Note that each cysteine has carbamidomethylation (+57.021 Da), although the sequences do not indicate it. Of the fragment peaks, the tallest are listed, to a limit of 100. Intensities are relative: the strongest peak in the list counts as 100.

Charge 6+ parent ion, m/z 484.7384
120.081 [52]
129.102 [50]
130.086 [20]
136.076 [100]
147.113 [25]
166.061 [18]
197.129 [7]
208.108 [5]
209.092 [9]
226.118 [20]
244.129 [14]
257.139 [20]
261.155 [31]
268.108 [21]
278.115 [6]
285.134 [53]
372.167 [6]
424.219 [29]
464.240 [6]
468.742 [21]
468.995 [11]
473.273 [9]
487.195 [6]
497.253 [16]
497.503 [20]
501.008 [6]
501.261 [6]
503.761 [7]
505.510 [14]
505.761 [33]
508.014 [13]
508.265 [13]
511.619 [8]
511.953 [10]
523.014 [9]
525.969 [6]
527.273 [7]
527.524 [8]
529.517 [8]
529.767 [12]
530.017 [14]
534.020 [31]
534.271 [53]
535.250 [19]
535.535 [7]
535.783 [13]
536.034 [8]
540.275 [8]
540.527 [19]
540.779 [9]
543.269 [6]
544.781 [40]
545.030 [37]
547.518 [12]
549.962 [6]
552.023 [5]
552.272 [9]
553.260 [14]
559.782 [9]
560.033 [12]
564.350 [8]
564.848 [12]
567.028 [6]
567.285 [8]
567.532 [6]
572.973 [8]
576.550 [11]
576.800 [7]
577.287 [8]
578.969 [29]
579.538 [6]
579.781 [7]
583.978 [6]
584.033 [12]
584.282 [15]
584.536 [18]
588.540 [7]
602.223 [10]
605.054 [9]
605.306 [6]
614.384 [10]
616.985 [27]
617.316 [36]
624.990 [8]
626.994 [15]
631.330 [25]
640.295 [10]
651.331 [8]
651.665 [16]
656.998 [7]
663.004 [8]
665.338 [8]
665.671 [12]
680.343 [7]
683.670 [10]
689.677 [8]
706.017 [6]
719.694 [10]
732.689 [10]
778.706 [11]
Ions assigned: immonium F 120.081, y1-H2O 129.102, y1-NH3 130.086, immonium Y 136.076, y1 147.113, y2-NH3 244.129, a2 257.139, y2 261.155, b2 285.134, b3 372.167, y3 424.219, b4 487.195, y4-H2O 535.250, y4 553.260, b5 602.223, y5 640.295
Likeliest peptide: FHSDDYIRFLRSIRPDNMSEYNK 90%
Elemental formula: C128H191N37O39S | Precursor error: +1.6 ppm | Explained intensity: 30% | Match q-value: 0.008 | Precursor neutral mass: 2902.387 Da | Order not fixed by the main ion series: F1-H2, Y6-M18

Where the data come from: The sample analysed here came from Trichoplusia ni. The sample: strain: High Five cells; material: purified recombinant human UBR4/KCMF1/CALM1 complex with copurified insect proteins; extract: HisTrap affinity and size-exclusion purification. The digesting enzyme was trypsin. Fragmentation: HCD; instrument: Orbitrap Exploris 480.